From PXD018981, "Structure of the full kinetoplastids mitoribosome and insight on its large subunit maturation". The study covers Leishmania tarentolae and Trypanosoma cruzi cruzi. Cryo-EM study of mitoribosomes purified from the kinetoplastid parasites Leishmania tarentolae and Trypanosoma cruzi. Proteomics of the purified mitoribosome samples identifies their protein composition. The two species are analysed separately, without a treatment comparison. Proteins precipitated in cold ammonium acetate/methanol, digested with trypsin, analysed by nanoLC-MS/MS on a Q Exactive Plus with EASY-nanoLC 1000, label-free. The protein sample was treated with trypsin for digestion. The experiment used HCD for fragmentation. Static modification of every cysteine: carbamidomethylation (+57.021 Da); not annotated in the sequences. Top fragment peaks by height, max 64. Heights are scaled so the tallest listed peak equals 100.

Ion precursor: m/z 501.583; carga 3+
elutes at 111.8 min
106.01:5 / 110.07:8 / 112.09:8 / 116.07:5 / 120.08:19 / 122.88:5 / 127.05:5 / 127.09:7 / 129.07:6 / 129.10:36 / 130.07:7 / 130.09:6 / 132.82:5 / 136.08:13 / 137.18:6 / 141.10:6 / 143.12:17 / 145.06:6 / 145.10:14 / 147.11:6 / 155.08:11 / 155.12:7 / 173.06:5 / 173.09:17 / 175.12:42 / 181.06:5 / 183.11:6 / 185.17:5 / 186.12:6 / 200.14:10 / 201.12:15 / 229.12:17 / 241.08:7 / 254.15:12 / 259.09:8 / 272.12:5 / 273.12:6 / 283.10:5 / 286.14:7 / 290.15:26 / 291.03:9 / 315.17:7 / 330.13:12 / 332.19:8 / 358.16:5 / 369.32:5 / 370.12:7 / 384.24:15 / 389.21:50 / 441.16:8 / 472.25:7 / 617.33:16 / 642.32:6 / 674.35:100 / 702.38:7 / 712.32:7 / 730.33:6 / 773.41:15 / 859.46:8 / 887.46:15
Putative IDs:
* ATVEEEAVGDLVDR [99%]
Molecular formula: C62H103N17O26 | Theoretical neutral mass: 1501.7260 Da | Cleavages seen: 7 of 13 | Residues the ladder does not order: A1-T2, V3-A7, D10-L11
Peaks accounted for:
ion	m/z
imm(R-NH3)	112.09
int(GD-CO)	145.06
a2	145.10
b2-H2O	155.08
int(GD)	173.06
b2	173.09
y1	175.12
int(TV-H2O)	183.11
int(TV)	201.12
int(VE)	229.12
int(EE-H2O)	241.08
b3-H2O	254.15
int(EE)	259.09
int(VGD)	272.12
y2-NH3	273.12
int(GDL)	286.14
y2	290.15
int(EEA)	330.13
int(VEE)	358.16
y3	389.21
y5	617.33
y6	674.35
b7	730.33
y7	773.41